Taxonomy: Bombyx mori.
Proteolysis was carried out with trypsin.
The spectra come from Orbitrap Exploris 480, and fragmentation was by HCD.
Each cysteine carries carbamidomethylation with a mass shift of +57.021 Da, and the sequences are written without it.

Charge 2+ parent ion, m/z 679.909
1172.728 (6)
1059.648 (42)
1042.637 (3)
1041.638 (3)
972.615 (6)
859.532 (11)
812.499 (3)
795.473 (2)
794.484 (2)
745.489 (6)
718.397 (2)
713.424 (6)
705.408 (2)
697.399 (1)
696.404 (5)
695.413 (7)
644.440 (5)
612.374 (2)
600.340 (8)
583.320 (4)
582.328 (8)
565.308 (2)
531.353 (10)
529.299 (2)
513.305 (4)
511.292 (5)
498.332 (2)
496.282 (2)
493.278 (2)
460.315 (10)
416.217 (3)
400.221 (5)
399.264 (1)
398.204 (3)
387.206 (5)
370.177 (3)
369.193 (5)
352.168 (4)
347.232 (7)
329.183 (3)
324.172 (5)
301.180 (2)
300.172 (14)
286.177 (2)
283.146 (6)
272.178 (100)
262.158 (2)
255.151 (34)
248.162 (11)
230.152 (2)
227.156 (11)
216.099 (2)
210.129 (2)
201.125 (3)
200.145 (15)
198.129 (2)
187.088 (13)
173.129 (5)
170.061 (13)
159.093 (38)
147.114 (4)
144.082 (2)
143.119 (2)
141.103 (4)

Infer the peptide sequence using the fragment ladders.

The 2+ precursor at m/z 679.909 corresponds to a neutral mass of 1357.803 Da.

With water plus a proton (19.018) as the starting point, the y ladder from the C-terminus reads:
y1 147.114: +128.096 = K
y2 248.162: +101.048 = T
y3 347.232: +99.070 = V
y4 460.315: +113.083 = L/I
y5 531.353: +71.038 = A
y6 644.440: +113.087 = L/I
y7 745.489: +101.049 = T
y8 859.532: +114.043 = N
y9 972.615: +113.083 = L/I
y10 1059.648: +87.033 = S
y11 1172.728: +113.080 = L/I
The gap from the last y ion to the whole peptide (MH+) is 186.08, which corresponds to W

b ions: N-terminus first, starting mass one proton (1.007):
b2 300.172: +299.165 = a gap (could be L/I + W, in either order)
b3 387.206: +87.034 = S

Record: peptide WISLNTLALVTK, matched; mass 1357.797 Da, calculated. The steps do not tell L from I, so the letters chosen there are not shown by the ladders.

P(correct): 0.99
Fragment annotation:
| m/z | ion |
|---|---|
| 147.114 | y1 |
| 159.093 | immonium W |
| 173.129 | internal IS-CO |
| 201.125 | internal IS |
| 216.099 | internal NT |
| 230.152 | y2-H2O |
| 248.162 | y2 |
| 272.178 | a2 |
| 286.177 | internal TLA |
| 300.172 | b2 |
| 329.183 | internal LNT |
| 347.232 | y3 |
| 369.193 | b3-H2O |
| 387.206 | b3 |
| 399.264 | internal TLAL |
| 400.221 | internal NTLA |
| 416.217 | internal SLNT |
| 460.315 | y4 |
| 531.353 | y5 |
| 644.440 | y6 |
| 745.489 | y7 |
| 859.532 | y8 |
| 972.615 | y9 |
| 1041.638 | y10-H2O |
| 1042.637 | y10-H2O M+1 |
| 1059.648 | y10 |
| 1172.728 | y11 |